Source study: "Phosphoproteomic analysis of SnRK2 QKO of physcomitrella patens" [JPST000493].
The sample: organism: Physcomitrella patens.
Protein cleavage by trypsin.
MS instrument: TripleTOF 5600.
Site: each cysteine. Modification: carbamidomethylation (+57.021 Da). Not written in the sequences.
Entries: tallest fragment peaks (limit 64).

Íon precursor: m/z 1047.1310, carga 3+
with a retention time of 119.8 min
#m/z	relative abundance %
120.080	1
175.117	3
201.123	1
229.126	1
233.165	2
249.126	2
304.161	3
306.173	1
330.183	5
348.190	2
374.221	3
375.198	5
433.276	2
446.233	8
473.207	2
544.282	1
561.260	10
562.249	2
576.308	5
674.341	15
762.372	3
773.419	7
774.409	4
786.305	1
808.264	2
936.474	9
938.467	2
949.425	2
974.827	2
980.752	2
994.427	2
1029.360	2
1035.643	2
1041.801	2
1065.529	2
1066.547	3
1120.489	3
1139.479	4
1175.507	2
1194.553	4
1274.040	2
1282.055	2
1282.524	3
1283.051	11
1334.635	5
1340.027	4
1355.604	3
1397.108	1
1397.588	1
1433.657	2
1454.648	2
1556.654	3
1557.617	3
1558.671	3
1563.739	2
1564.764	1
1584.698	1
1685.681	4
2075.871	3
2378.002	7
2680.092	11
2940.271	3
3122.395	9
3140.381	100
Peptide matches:
1. VTFLDGETGAENVVECSDEEYVLDAAER with a sodium ion in place of a proton (+21.982 Da); the site is not settled, probability 0.90
Measured neutral mass: 3138.371 Da
Peaks accounted for:
y6 674.34
y5 561.26
y8 936.47
y4 446.23
y21 2378.00
y7 773.42
b3-18 330.18
y3 375.20
b5 576.31
y10 1194.55
y14 1685.68
y24^2 1340.03
b7 762.37
y13 1556.65
b13 1355.60
y23^2 1282.52
y1 175.12
y2 304.16
y9 1065.53
b3 348.19
y23-17^2 1274.04
b14 1454.65
Imm-F 120.08
b2 201.12